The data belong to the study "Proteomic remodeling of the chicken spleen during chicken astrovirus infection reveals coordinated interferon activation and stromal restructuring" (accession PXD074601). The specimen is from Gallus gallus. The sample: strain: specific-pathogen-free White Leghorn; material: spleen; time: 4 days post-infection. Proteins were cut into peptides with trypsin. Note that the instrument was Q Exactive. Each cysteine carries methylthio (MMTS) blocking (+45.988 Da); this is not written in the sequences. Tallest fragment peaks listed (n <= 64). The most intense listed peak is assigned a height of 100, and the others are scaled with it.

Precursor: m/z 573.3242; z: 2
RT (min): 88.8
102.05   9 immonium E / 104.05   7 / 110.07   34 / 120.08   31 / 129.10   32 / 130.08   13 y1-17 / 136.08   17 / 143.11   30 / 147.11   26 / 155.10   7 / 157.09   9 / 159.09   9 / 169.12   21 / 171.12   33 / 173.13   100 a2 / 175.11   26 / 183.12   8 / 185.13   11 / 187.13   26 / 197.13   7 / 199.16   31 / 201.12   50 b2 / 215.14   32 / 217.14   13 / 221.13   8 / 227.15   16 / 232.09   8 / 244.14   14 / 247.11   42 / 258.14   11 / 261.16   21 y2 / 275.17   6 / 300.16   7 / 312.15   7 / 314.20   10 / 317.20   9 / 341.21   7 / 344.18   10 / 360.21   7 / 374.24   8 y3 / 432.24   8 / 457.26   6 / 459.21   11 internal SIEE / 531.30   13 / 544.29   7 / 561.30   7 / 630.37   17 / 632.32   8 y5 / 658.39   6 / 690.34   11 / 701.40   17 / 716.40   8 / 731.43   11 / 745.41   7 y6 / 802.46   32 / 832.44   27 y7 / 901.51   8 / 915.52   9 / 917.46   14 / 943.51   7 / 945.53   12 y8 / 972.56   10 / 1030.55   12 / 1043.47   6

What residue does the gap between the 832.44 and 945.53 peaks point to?
Gap of 113.09 observed, consistent with residue mass 113.08 for leucine or isoleucine (L/I).

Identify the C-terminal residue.
K, that is, lysine.

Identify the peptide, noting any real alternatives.
SLISIEEINK
Match probability: 0.95

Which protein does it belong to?
Translin-associated protein X (TSNAX, A0A8V0Y327), residues 179 to 188; number of other genes with the same peptide: 1.